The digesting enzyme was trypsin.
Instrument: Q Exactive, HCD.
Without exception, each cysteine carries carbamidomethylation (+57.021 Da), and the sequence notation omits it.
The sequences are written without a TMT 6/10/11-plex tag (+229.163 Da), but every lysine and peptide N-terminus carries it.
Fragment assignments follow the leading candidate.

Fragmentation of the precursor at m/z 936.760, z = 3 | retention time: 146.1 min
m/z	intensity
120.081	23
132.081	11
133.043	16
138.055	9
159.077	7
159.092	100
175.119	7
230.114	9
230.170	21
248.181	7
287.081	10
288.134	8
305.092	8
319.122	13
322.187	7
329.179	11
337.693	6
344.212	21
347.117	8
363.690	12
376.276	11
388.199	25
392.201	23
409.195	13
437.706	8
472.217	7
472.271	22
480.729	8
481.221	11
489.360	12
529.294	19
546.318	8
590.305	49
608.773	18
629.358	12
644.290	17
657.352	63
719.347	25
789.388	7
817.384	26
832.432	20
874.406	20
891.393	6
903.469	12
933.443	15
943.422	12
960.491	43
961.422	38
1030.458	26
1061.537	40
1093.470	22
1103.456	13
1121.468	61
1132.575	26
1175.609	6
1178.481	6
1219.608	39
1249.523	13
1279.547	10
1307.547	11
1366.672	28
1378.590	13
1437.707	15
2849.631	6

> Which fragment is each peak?
ion	m/z
y1	175.119
y2	322.187
b1	344.212
b2	472.271
b3	529.294
b4	657.352
b5	817.384
b6	874.406
b8	1121.468
b9	1307.547
b10	1378.590
y5-CH4SO	590.305
y6-CH4SO	719.347
y7-CH4SO	832.432
y8-CH4SO	903.469
y9-CH4SO	960.491
y10-CH4SO	1061.537
y11-CH4SO	1132.575
y12-CH4SO	1219.608
y13-CH4SO	1366.672
y14-CH4SO	1437.707
b7-H2O	943.422
b8-H2O	1103.456
a4	629.358
a5	789.388
a8	1093.470
a9	1279.547
internal ATG	230.114
internal CGS-H2O	287.081
internal CGS	305.092
F immonium	120.081
C(cam) immonium	133.043
W immonium	159.092
whole tag	230.170

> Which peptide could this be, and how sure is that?
* NQGQCGSCWAFSATGALEGQM[Oxidation]FR | 90%

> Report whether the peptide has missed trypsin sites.
The peptide contains none.

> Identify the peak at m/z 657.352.
m/z 657.352, ion b4, the first 4 residues (NQGQ), charge 1+.

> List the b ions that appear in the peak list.
b1, b2, b3, b4, b5, b6, b8, b9 and b10.

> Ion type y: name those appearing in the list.
y1 and y2.